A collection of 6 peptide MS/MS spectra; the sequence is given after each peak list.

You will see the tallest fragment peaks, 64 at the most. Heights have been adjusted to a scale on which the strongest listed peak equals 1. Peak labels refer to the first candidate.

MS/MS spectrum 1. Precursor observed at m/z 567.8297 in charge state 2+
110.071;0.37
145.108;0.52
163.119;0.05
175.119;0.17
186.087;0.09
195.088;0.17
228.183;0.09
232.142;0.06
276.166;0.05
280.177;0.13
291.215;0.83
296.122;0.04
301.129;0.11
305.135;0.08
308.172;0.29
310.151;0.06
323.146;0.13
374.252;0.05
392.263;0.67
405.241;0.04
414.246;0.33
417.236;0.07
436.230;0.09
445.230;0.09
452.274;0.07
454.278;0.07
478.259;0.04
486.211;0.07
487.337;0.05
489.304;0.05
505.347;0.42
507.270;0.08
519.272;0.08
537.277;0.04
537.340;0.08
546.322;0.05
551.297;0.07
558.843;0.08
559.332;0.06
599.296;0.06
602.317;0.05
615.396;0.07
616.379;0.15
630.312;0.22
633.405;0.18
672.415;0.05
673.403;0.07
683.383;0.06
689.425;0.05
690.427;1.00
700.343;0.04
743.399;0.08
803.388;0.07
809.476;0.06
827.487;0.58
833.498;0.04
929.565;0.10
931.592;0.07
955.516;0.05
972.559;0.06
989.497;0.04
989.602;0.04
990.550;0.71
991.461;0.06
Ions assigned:
- 291.215: y1
- 392.263: y2
- 505.347: y3
- 633.405: y4
- 690.427: y5
- 827.487: y6
- 414.246: y6^2
- 308.172: b1
- 445.230: b2
- 630.312: b4
- 743.399: b5
- 374.252: y2-H2O
- 487.337: y3-H2O
- 615.396: y4-H2O
- 616.379: y4-NH3
- 672.415: y5-H2O
- 673.403: y5-NH3
- 809.476: y6-H2O
- 405.241: y6-H2O^2
- 280.177: a1
- 417.236: a2
- 602.317: a4
- 186.087: int(GQ)
- 195.088: int(HG)
- 323.146: int(HGQ)
- 436.230: int(HGQL)
- 110.071: Imm-H
- 145.108: tag ion
First choice: (+144.10)-YHGQLTK(+144.10) 99%
Intensity explained: 70%
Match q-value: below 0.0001

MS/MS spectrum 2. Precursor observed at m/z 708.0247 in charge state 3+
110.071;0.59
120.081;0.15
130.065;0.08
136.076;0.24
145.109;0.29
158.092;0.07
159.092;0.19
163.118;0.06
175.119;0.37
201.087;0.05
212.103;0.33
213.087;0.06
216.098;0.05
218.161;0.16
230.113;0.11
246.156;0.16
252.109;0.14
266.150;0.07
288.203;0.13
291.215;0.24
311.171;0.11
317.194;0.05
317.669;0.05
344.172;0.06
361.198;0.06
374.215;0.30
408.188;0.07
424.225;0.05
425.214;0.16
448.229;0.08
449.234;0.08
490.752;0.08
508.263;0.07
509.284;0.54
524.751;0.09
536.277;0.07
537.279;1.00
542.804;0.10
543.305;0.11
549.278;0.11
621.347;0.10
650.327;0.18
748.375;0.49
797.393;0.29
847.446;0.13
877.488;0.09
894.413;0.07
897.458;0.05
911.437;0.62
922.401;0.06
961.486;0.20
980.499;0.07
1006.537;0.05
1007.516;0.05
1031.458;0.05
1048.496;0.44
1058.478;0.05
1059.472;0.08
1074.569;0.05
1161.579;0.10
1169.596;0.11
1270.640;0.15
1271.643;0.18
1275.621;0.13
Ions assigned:
- 175.119: y1
- 361.198: y2
- 448.229: y3
- 549.278: y4
- 650.327: y5
- 797.393: y6
- 911.437: y7
- 1048.496: y8
- 524.751: y8^2
- 1161.579: y9
- 1275.621: y10
- 246.156: b1
- 317.194: b2
- 374.215: b3
- 537.279: b4
- 748.375: b6
- 847.446: b7
- 961.486: b8
- 1074.569: b9
- 158.092: y1-NH3
- 344.172: y2-NH3
- 894.413: y7-NH3
- 218.161: a1
- 509.284: a4
- 212.103: int(PN)
- 252.109: int(HN)
- 311.171: int(PNV)
- 425.214: int(PNVN)
- 110.071: Imm-H
- 120.081: Imm-F
- 136.076: Imm-Y
- 159.092: Imm-W
- 145.109: tag ion
First choice: (+144.10)-TAGYPNVNIHNFTTSWR 99%
Intensity explained: 75%
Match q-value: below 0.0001

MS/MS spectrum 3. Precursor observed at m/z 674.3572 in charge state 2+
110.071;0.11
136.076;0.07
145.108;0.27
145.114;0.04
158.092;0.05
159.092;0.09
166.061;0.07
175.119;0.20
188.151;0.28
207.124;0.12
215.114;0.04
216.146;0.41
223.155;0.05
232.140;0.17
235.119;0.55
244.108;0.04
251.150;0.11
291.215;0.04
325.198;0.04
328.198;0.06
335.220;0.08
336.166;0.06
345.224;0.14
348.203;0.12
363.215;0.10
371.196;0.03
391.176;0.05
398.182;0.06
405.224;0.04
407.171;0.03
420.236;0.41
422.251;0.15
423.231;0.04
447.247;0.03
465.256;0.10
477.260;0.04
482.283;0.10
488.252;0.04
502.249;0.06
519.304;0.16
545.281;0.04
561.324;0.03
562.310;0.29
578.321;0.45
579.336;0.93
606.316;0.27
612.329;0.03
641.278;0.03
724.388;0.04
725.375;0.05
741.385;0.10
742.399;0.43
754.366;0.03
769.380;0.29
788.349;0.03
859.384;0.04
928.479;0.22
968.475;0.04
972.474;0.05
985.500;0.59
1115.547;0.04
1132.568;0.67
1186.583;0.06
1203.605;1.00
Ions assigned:
- 175.119: y1
- 232.140: y2
- 345.224: y3
- 482.283: y4
- 579.336: y5
- 742.399: y6
- 928.479: y7
- 985.500: y8
- 1132.568: y9
- 216.146: b1
- 363.215: b2
- 420.236: b3
- 606.316: b4
- 769.380: b5
- 502.249: b7^2
- 158.092: y1-NH3
- 215.114: y2-NH3
- 328.198: y3-NH3
- 465.256: y4-NH3
- 562.310: y5-NH3
- 725.375: y6-NH3
- 968.475: y8-NH3
- 1115.547: y9-NH3
- 188.151: a1
- 335.220: a2
- 578.321: a4
- 741.385: a5
- 207.124: int(PH-CO)
- 223.155: int(HL-CO)
- 235.119: int(PH)
- 244.108: int(GW)
- 251.150: int(HL)
- 348.203: int(PHL)
- 391.176: int(FGW)
- 398.182: int(YPH)
- 405.224: int(PHLG)
- 407.171: int(GWY)
- 110.071: Imm-H
- 136.076: Imm-Y
- 159.092: Imm-W
- 145.108: tag ion
First choice: (+144.10)-AFGWYPHLGR 99%
Intensity explained: 80%
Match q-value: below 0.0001

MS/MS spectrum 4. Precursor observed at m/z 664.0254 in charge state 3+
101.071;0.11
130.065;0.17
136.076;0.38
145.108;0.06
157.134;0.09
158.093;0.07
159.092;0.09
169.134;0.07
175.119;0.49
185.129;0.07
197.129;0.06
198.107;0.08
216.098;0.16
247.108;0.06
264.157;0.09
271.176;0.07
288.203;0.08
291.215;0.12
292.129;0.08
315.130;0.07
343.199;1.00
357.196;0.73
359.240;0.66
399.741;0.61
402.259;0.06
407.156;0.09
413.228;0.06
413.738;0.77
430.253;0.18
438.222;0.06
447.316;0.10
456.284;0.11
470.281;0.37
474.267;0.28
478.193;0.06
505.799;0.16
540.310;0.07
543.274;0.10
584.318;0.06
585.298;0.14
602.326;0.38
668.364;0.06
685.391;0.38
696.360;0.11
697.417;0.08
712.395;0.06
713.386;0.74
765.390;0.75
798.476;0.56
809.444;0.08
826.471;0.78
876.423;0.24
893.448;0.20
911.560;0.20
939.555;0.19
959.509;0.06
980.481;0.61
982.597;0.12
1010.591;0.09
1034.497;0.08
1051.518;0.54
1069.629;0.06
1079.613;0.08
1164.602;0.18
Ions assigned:
- 175.119: y1
- 288.203: y2
- 359.240: y3
- 474.267: y4
- 602.326: y5
- 765.390: y6
- 893.448: y7
- 980.481: y8
- 1051.518: y9
- 1164.602: y10
- 430.253: b2
- 264.157: b3^2
- 713.386: b4
- 357.196: b4^2
- 826.471: b5
- 413.738: b5^2
- 939.555: b6
- 470.281: b6^2
- 1010.591: b7
- 505.799: b7^2
- 158.093: y1-NH3
- 271.176: y2-NH3
- 584.318: y5-H2O
- 585.298: y5-NH3
- 876.423: y7-NH3
- 438.222: y7-H2O^2
- 1034.497: y9-NH3
- 413.228: b2-NH3
- 696.360: b4-NH3
- 809.444: b5-NH3
- 1079.613: b8-H2O
- 540.310: b8-H2O^2
- 402.259: a2
- 685.391: a4
- 798.476: a5
- 911.560: a6
- 982.597: a7
- 157.134: int(LA-CO)
- 185.129: int(LA)
- 216.098: int(SQ)
- 292.129: int(QY)
- 315.130: int(QDA)
- 407.156: int(YQD)
- 478.193: int(YQDA)
- 101.071: Imm-Q
- 136.076: Imm-Y
- 159.092: Imm-W
- 145.108: tag ion
First choice: (+144.10)-REPWLLASQYQDAIR 99%
Intensity explained: 81%
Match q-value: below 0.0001

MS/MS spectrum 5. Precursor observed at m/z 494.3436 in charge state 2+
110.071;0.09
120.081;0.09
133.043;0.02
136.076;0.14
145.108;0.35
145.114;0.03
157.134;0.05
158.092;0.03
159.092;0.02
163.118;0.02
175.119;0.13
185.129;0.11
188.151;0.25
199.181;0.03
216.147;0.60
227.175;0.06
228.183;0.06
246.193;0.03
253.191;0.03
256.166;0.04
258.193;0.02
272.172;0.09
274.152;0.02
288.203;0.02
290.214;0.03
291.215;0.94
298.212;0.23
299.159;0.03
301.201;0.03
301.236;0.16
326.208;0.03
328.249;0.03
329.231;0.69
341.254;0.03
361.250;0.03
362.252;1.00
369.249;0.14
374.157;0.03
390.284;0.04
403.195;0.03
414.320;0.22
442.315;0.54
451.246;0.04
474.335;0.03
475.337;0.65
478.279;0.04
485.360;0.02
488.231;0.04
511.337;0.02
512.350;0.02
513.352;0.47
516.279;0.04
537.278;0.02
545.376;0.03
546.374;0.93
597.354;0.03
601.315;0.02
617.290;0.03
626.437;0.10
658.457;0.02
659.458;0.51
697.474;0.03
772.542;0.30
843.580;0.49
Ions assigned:
- 291.215: y1
- 362.252: y2
- 475.337: y3
- 546.374: y4
- 659.458: y5
- 772.542: y6
- 216.147: b1
- 329.231: b2
- 442.315: b3
- 513.352: b4
- 626.437: b5
- 697.474: b6
- 188.151: a1
- 301.236: a2
- 414.320: a3
- 485.360: a4
- 157.134: int(LA-CO)
- 185.129: int(LA)
- 199.181: int(LL-CO)
- 227.175: int(LL)
- 256.166: int(ALA)
- 298.212: int(LLA)
- 369.249: int(LALA)
- 145.108: tag ion
First choice: (+144.10)-ALLALAK(+144.10) 99%
Intensity explained: 81%
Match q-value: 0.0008

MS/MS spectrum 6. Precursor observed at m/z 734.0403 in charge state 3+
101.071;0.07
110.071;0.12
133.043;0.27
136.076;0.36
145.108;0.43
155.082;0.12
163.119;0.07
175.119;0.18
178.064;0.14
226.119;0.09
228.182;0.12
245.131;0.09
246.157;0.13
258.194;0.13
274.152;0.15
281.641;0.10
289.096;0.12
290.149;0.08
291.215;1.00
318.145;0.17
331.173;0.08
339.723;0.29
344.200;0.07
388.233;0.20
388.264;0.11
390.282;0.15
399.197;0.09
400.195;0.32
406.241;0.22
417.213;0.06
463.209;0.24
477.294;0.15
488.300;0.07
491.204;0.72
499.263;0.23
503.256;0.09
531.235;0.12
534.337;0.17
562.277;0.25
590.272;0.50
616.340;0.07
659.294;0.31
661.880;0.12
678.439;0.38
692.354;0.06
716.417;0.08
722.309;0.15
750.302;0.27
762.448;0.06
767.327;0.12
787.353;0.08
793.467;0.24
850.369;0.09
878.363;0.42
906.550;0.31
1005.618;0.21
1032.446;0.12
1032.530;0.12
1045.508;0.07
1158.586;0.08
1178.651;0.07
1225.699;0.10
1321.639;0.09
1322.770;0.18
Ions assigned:
- 291.215: y1
- 406.241: y2
- 678.439: y3
- 339.723: y3^2
- 793.467: y4
- 906.550: y5
- 1005.618: y6
- 1225.699: y8
- 661.880: y9^2
- 274.152: b1
- 331.173: b2
- 491.204: b3
- 590.272: b4
- 750.302: b5
- 878.363: b6
- 388.233: y2-H2O
- 246.157: a1
- 463.209: a3
- 562.277: a4
- 722.309: a5
- 850.369: a6
- 155.082: int(PG)
- 226.119: int(QP)
- 289.096: int(C(+57.02)Q)
- 318.145: int(PGY)
- 417.213: int(PGYV)
- 503.256: int(DK(+144.10)D)
- 616.340: int(LDK(+144.10)D)
- 101.071: Imm-Q
- 133.043: Imm-C(cam)
- 136.076: Imm-Y
- 145.108: tag ion
First choice: (+144.10)-EGC(+57.02)VC(+57.02)QPGYVLDK(+144.10)DK(+144.10) 99%
Intensity explained: 67%
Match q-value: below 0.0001

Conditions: The sample analysed here came from Mus musculus. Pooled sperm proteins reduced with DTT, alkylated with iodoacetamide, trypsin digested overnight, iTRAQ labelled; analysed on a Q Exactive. Digested with trypsin. Mass spectrometer used: Q Exactive.